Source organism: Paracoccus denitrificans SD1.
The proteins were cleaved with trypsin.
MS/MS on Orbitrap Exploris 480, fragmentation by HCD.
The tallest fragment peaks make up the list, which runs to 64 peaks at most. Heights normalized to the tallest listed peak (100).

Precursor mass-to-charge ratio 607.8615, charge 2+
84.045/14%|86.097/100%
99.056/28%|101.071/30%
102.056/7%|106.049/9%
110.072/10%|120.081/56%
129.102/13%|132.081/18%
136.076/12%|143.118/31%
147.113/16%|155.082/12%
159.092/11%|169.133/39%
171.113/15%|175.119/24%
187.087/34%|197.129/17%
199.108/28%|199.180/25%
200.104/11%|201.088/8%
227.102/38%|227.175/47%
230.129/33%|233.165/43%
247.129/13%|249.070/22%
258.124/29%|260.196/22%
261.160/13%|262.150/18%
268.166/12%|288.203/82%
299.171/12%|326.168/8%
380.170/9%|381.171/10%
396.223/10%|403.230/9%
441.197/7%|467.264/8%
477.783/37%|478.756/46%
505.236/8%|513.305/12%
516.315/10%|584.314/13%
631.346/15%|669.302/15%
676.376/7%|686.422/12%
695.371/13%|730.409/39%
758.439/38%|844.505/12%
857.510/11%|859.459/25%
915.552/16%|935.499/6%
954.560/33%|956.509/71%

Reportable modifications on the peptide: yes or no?
No.

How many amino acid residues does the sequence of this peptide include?
Number of residues: 11.

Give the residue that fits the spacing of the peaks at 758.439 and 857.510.
The interval measures 99.071 and matches valine (V), residue mass 99.068.

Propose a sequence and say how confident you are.
1. IFPVAQAIDLK (prob. 99%)

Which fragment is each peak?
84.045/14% [imm. Q-NH3]|86.097/100% [imm. L/I]
99.056/28% [none]|101.071/30% [imm. Q]
102.056/7% [none]|106.049/9% [none]
110.072/10% [none]|120.081/56% [imm. F]
129.102/13% [y1-H2O]|132.081/18% [none]
136.076/12% [none]|143.118/31% [none]
147.113/16% [y1]|155.082/12% [none]
159.092/11% [none]|169.133/39% [none]
171.113/15% [none]|175.119/24% [none]
187.087/34% [none]|197.129/17% [none]
199.108/28% [none]|199.180/25% [none]
200.104/11% [none]|201.088/8% [none]
227.102/38% [none]|227.175/47% [none]
230.129/33% [none]|233.165/43% [a2]
247.129/13% [none]|249.070/22% [none]
258.124/29% [none]|260.196/22% [y2]
261.160/13% [b2]|262.150/18% [none]
268.166/12% [PVA internal]|288.203/82% [none]
299.171/12% [VAQ internal]|326.168/8% [none]
380.170/9% [none]|381.171/10% [none]
396.223/10% [PVAQ internal]|403.230/9% [none]
441.197/7% [none]|467.264/8% [PVAQA internal]
477.783/37% [y9 2+]|478.756/46% [none]
505.236/8% [none]|513.305/12% [none]
516.315/10% [none]|584.314/13% [none]
631.346/15% [none]|669.302/15% [none]
676.376/7% [none]|686.422/12% [none]
695.371/13% [none]|730.409/39% [none]
758.439/38% [y7]|844.505/12% [none]
857.510/11% [y8]|859.459/25% [none]
915.552/16% [none]|935.499/6% [none]
954.560/33% [y9]|956.509/71% [none]

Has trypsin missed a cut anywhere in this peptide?
None.

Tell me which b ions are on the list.
b2.

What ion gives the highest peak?
Peak m/z 86.097 -> imm. L/I: the immonium ion of leucine or isoleucine.

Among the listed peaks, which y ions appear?
y1, y2, y7, y8 and y9.